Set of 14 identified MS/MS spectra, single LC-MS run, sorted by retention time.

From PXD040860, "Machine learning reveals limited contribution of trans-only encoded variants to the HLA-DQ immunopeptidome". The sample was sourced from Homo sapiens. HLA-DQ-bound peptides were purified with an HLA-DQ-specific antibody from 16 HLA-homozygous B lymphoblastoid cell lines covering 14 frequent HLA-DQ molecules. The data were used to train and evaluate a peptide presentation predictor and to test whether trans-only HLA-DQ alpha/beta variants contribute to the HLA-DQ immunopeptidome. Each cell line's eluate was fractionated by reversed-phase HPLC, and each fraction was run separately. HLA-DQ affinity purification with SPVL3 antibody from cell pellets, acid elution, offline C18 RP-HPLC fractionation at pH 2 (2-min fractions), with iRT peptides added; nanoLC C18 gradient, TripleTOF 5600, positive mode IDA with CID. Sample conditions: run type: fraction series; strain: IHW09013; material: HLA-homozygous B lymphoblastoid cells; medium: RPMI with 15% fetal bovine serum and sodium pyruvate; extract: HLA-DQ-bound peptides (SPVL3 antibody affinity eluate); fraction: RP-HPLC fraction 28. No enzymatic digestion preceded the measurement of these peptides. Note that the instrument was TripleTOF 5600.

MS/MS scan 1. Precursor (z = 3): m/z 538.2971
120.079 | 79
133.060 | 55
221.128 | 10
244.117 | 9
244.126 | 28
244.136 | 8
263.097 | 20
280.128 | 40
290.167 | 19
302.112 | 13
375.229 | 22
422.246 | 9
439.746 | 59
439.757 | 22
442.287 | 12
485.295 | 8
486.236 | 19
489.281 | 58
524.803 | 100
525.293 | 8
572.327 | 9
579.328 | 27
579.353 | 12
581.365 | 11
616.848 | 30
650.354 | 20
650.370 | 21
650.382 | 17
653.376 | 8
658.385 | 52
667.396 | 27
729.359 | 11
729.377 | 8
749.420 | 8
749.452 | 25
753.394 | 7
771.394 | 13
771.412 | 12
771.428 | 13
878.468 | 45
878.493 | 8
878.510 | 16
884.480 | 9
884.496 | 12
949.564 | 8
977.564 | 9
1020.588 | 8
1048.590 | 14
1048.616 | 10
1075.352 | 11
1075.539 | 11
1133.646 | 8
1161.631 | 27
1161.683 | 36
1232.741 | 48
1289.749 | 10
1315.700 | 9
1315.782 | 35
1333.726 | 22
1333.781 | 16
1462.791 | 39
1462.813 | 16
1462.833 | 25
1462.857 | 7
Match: SRVVHAVEVALATFN - 99%
Modifications: none
Explained intensity: 62%
Species: Bos taurus
Assigned peaks:
b10++	524.803
immonium F	120.079
b8++	439.746
b9++	489.281
y1	133.060
b13-H2O++	658.385
b12	1232.741
y2	280.128
b11	1161.683
b13-H2O	1315.782
b12++	616.848
b13++	667.396
b5	579.328
b7	749.452
b7++	375.229
b6	650.370
y2-NH3	263.097
b5++	290.167
b14-H2O	1462.813
b13	1333.781
b10	1048.590
b4	442.287
b9	977.564
b11-H2O++	572.327
a10	1020.588
a9	949.564
b8	878.493
b2	244.136

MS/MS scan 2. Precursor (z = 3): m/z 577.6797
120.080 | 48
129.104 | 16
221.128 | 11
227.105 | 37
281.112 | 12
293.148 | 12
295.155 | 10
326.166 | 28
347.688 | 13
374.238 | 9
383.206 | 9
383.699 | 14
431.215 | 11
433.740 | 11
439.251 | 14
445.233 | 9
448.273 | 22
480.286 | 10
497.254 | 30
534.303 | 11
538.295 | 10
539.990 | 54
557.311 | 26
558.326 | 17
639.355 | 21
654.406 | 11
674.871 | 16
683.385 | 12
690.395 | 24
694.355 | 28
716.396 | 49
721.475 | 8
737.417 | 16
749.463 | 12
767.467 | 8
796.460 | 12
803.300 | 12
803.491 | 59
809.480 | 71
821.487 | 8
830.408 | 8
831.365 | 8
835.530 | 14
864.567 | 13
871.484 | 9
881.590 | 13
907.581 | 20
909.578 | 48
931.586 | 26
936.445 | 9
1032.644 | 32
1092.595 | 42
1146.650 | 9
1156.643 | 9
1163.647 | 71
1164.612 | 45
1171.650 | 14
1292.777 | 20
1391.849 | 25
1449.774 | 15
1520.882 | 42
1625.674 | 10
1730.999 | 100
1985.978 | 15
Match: IPEVFLTKILESTLK - 99%
Modifications: none
Explained intensity: 34%
Species: Bos taurus
Assigned peaks:
y14++	809.480
y7	803.491
y14+++	539.990
immonium F	120.080
y13	1520.882
y9	1032.644
internal PEV	326.166
y8	931.586
y12	1391.849
y6	690.395
y4	448.273
y11	1292.777
y1-H2O	129.104
b4	439.251
internal LEST	431.215

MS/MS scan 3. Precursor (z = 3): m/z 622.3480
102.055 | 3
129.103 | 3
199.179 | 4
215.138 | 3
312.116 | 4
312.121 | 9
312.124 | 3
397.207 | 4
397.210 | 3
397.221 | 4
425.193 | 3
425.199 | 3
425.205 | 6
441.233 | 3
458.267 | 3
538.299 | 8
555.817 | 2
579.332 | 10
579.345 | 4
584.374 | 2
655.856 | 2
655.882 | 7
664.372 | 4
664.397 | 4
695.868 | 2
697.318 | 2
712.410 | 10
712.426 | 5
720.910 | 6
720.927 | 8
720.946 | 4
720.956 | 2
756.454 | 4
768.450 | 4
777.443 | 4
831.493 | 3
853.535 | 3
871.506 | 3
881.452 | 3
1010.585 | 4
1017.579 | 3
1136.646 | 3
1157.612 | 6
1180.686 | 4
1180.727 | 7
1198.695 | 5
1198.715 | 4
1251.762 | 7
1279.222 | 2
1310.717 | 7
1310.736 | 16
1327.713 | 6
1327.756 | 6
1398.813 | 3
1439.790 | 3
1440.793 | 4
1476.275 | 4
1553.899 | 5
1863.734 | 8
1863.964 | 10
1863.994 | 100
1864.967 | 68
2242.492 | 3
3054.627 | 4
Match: (pyro)-QAELLAVIERLGRERE - 90%
Modifications: cyclisation to pyroglutamate on the N-terminus
Explained intensity: 22%
Species: Homo sapiens
Assigned peaks:
y12-NH3++	712.410
y9++	579.332
b3	312.121
b5	538.299
y11-NH3	1310.717
y12++	720.910
y11	1327.756
b4	425.205
y9	1157.612
y13	1553.899
a4	397.207
y12	1440.793
y13++	777.443
y11++	664.372
y13-H2O++	768.450
immonium E	102.055
y7++	458.267
y11-NH3++	655.856

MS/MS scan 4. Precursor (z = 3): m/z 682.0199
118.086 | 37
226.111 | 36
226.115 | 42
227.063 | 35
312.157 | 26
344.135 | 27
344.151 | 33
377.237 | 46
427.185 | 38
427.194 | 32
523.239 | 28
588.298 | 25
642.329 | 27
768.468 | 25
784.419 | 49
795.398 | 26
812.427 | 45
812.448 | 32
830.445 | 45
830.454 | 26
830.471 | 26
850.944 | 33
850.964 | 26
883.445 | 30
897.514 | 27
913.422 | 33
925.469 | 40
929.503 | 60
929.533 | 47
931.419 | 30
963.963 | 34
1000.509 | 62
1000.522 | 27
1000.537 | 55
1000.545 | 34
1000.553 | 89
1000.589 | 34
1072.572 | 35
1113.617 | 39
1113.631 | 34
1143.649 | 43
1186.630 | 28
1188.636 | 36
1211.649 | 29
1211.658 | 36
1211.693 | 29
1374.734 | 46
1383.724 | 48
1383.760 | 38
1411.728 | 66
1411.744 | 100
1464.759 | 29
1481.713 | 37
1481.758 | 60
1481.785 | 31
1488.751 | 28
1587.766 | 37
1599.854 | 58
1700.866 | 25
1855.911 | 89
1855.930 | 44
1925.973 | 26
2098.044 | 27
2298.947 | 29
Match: EDVTPQNFLAVLRGDAEAV - 99%
Modifications: none
Explained intensity: 28%
Species: Homo sapiens
Assigned peaks:
b17	1855.911
y9	929.503
y15	1599.854
y13	1374.734
y8	830.445
y8-H2O	812.427
b4-H2O	427.185
y1	118.086
b2-H2O	227.063
y10	1000.545
y11	1113.631
b18++	963.963
b3	344.151
b8-H2O	913.422
y16++	850.944
b8	931.419
y16	1700.866

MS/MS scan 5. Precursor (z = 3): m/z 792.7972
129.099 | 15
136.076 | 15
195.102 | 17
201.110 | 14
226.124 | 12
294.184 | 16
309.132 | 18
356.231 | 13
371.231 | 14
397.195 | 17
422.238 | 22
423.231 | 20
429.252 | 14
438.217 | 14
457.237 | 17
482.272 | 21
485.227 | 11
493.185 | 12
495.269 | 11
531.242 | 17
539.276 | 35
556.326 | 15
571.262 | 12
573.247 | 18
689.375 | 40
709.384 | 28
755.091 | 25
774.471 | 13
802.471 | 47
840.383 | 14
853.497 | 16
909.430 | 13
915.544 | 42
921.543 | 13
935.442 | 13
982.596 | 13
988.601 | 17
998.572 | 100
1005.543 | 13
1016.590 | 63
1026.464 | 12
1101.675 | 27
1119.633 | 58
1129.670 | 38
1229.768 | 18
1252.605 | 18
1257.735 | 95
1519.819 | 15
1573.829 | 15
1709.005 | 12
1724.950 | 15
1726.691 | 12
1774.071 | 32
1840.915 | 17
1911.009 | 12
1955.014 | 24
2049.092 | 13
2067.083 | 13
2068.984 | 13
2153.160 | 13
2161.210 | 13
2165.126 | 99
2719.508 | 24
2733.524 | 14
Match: (pyro)-QPPRQVILTLQPTLVAVGKSFT - 90%
Modifications: cyclisation to pyroglutamate on the N-terminus
Explained intensity: 46%
Species: Homo sapiens
Assigned peaks:
b9-H2O	998.572
b11	1257.735
b9	1016.590
y11	1119.633
b7	802.471
b8	915.544
b6	689.375
b10	1129.670
y5	539.276
y7	709.384
a10	1101.675
y4	482.272
a9	988.601
b10-H2O++	556.326
a7	774.471
y10-NH3	1005.543
internal AVGK	356.231
y9	921.543

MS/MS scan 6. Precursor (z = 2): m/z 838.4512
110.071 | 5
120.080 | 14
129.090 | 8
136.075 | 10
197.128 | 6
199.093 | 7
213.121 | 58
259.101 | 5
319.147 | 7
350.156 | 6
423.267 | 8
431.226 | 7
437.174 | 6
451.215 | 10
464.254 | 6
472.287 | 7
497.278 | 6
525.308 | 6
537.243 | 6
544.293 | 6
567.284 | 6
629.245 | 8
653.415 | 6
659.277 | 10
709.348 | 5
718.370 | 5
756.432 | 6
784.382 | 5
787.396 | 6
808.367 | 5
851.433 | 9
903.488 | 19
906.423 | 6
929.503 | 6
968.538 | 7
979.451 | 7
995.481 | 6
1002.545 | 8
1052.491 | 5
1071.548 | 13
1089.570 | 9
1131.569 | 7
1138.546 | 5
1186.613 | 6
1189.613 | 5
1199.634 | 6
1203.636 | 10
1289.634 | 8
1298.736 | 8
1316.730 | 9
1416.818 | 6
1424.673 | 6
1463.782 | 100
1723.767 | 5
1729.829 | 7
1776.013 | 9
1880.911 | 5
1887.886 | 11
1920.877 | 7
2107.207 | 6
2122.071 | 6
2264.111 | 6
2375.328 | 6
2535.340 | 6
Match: KPNTLVCFVSNLFPP - 99%
Modifications: none
Explained intensity: 46%
Species: Homo sapiens
Assigned peaks:
b13	1463.782
y2	213.121
b8	903.488
immonium F	120.080
b10-H2O	1071.548
b11	1203.636
b12	1316.730
b10	1089.570
b9	1002.545
b12-H2O	1298.736
b6	653.415
internal PNTLV	525.308
b11-NH3	1186.613
internal VCF	350.156
b7	756.432

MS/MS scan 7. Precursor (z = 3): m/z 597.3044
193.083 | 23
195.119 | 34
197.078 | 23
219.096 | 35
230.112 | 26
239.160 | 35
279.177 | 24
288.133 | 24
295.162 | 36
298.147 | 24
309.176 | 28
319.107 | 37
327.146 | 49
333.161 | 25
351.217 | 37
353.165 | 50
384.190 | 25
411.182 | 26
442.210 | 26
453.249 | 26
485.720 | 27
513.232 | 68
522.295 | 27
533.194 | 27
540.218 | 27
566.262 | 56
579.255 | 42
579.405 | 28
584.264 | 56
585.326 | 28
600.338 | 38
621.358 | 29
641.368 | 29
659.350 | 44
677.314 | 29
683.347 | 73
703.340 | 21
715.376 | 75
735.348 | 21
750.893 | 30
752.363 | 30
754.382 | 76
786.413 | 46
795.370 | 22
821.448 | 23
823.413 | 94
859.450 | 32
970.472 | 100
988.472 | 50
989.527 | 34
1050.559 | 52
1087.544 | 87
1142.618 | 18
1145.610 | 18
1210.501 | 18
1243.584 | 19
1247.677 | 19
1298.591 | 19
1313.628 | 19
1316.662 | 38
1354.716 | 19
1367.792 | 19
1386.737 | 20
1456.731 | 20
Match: APGAESAVASFVTQLAAAE - 90%
Modifications: none
Explained intensity: 34%
Species: Homo sapiens
Assigned peaks:
b11-H2O	970.472
b10-H2O	823.413
b12	1087.544
b9	754.382
b8	683.347
b6	513.232
b7	584.264
b7-H2O	566.262
b11	988.472
b14	1316.662
y2	219.096
y7	703.340
b14-H2O	1298.591

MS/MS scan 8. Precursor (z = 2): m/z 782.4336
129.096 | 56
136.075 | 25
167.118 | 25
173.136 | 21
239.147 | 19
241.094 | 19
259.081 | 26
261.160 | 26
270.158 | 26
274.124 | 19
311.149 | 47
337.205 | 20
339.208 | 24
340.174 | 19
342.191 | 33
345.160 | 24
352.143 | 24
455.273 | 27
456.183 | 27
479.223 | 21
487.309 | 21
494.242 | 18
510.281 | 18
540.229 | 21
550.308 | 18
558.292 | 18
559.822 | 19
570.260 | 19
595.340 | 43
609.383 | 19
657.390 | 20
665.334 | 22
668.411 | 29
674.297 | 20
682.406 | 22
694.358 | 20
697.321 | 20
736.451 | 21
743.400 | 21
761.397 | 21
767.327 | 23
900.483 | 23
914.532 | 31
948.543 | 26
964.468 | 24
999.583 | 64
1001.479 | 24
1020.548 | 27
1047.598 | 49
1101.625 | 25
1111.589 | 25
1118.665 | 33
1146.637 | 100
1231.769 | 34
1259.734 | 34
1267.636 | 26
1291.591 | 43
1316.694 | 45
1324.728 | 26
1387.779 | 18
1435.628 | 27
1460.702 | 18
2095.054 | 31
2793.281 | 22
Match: VPTIRDIFGFIGASA - 90%
Modifications: none
Explained intensity: 16%
Species: Homo sapiens
Assigned peaks:
b10	1146.637
b9	999.583
b12	1316.694
b11	1259.734
b6	682.406
b13	1387.779

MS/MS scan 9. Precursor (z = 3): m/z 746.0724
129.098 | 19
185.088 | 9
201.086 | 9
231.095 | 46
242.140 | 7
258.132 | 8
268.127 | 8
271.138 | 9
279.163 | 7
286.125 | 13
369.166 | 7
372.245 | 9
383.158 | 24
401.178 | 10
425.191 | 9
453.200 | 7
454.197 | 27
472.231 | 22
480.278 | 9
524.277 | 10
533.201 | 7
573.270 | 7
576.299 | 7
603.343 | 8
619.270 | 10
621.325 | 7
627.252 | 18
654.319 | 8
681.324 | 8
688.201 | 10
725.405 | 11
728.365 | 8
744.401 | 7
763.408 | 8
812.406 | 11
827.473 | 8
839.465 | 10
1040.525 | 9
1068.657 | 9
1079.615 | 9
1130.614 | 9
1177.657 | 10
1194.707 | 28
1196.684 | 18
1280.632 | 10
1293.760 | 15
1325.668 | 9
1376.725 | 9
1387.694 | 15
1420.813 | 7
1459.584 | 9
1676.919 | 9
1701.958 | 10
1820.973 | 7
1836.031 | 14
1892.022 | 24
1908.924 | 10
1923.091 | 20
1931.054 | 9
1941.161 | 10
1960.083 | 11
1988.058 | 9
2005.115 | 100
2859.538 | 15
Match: (ac)-AAESALQVVEKLQARLAANPD - 90%
Modifications: acetylation on the N-terminus
Explained intensity: 29%
Species: Homo sapiens
Assigned peaks:
y2	231.095
b5-H2O	454.197
b18	1892.022
b4-H2O	383.158
y18	1923.091
y11	1196.684
y17	1836.031
b8	812.406
b4	401.178
y12	1325.668
b19-H2O	1988.058
b2	185.088
b10	1040.525
b17	1820.973
b11-NH3++	576.299

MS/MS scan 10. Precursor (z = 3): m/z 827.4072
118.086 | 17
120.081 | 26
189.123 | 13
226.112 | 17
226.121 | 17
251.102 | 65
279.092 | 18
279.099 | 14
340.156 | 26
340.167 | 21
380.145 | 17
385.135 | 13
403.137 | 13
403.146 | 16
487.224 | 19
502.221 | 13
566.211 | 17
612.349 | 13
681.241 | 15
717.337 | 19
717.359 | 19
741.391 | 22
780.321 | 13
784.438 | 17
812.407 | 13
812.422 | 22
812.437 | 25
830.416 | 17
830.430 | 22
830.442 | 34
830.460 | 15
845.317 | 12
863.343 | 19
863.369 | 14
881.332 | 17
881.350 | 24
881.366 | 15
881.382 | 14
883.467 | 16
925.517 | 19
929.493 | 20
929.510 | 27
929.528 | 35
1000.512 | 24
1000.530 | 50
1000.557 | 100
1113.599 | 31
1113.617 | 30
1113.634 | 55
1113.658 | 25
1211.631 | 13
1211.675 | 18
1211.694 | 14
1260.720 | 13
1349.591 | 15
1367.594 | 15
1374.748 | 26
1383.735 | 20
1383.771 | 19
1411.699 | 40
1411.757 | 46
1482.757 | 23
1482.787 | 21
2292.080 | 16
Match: DYTGEDVTPQNFLAVLRGDAEAV - 99%
Modifications: none
Explained intensity: 39%
Species: Homo sapiens
Assigned peaks:
a2	251.102
y11	1113.634
y10	1000.530
y8	830.442
y9	929.510
immonium F	120.081
y13	1374.748
b8	881.350
y8-H2O	812.422
internal PQN	340.167
y7	717.359
b8-H2O	863.343
y1	118.086
b3	380.145
b5	566.211
internal TGED	403.146
b21	2292.080
b12	1367.594
b12-H2O	1349.591
b6	681.241
b2	279.099
y2	189.123
b7	780.321
y12	1260.720

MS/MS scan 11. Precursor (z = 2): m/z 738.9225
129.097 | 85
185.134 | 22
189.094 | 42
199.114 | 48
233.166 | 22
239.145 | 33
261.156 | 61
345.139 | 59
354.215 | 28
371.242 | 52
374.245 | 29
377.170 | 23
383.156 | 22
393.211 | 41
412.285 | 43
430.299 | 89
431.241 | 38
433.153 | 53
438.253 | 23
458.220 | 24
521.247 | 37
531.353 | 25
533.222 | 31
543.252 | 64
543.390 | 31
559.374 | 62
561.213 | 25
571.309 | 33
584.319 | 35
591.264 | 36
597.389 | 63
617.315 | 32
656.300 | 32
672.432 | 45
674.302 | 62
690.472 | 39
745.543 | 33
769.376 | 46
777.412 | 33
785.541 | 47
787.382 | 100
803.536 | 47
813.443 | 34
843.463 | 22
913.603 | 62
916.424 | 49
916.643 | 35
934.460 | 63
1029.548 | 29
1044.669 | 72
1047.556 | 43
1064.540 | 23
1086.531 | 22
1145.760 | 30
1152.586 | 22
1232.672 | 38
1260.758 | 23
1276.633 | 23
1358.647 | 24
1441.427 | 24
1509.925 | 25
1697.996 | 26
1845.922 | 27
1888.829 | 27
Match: DTDTGALLFIGKIL - 99%
Modifications: none
Explained intensity: 43%
Assigned peaks:
b8	787.382
y4	430.299
y10	1044.669
b9	934.460
b7	674.302
internal DTGA	345.139
b4	433.153
b9-H2O	916.424
y7	803.536
b8-H2O	769.376
b10	1047.556
a2	189.094
y6	690.472
b12	1232.672
y8	916.643
b7-H2O	656.300
y5	543.390
a6	533.222
y11	1145.760
internal LLF	374.245
b10-H2O	1029.548
b6	561.213
y12	1260.758
b11-H2O	1086.531

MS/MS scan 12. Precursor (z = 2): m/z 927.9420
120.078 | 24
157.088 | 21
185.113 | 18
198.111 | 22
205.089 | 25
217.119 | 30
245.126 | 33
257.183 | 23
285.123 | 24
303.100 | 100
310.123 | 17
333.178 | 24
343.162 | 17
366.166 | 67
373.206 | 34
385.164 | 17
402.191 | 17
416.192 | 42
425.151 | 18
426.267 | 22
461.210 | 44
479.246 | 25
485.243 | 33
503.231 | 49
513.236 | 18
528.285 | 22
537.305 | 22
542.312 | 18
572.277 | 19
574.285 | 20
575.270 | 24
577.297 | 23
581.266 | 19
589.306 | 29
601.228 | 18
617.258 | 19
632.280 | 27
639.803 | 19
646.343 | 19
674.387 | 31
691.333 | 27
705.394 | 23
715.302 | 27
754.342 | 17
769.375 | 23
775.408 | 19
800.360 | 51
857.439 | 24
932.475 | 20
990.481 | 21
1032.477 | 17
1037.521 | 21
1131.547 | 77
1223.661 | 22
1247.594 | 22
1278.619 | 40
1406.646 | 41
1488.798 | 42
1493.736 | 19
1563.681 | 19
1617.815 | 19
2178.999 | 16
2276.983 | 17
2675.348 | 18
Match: (ac)-MELSESVQKGFQMLAD - 99%
Modifications: acetylation on the N-terminus
Explained intensity: 32%
Species: Homo sapiens
Assigned peaks:
b2	303.100
b10	1131.547
b7-H2O	800.360
b4	503.231
b3	416.192
b12	1406.646
b11	1278.619
b5	632.280
y2	205.089
immonium F	120.078
b13++	769.375
y11	1223.661
y9	1037.521
b11++	639.803

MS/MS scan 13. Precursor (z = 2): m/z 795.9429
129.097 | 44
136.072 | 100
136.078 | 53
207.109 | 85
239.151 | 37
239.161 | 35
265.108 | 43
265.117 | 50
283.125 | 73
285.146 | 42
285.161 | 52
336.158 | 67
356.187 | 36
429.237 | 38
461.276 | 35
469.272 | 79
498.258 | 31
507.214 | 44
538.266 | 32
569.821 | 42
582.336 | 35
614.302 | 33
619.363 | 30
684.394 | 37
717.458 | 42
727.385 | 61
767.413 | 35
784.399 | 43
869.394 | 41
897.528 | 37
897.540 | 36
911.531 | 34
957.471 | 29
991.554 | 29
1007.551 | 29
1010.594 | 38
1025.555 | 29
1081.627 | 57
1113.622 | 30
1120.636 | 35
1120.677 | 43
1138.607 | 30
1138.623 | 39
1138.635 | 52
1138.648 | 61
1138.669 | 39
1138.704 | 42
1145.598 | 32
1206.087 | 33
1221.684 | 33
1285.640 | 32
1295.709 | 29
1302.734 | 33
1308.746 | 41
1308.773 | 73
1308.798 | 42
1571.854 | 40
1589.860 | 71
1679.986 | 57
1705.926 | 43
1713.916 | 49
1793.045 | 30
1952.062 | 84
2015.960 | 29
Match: IGNLALSDLLAGVAYT - 99%
Modifications: none
Explained intensity: 28%
Species: Homo sapiens
Assigned peaks:
b5	469.272
y2	283.125
y3-H2O	336.158
b12	1138.648
b11	1081.627
immonium Y	136.078
b3	285.161
y2-H2O	265.117
b8	784.399
b14	1308.746
b10	1010.594
internal LSDL	429.237
b9	897.528
internal GNLA	356.187
b8-NH3	767.413
b12-H2O	1120.636

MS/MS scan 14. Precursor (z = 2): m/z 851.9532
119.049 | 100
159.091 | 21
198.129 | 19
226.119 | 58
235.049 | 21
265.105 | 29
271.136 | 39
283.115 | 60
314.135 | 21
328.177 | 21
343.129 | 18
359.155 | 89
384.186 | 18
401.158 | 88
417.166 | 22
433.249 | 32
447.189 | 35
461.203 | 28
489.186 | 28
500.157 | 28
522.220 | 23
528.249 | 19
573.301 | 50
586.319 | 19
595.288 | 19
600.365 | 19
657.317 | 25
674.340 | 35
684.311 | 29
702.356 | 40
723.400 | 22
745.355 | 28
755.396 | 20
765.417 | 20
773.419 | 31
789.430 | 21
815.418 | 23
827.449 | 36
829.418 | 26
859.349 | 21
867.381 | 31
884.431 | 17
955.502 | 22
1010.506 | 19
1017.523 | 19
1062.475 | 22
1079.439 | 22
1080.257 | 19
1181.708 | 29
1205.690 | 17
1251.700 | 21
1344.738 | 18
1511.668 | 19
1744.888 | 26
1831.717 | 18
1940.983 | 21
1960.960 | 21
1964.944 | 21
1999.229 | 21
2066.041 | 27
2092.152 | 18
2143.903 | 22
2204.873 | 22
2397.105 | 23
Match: APFMANIPLLLYPQD - 90%
Modifications: none
Explained intensity: 10%
Species: Homo sapiens
Assigned peaks:
y3	359.155
b7	745.355
y4	522.220
b9	955.502
b12	1344.738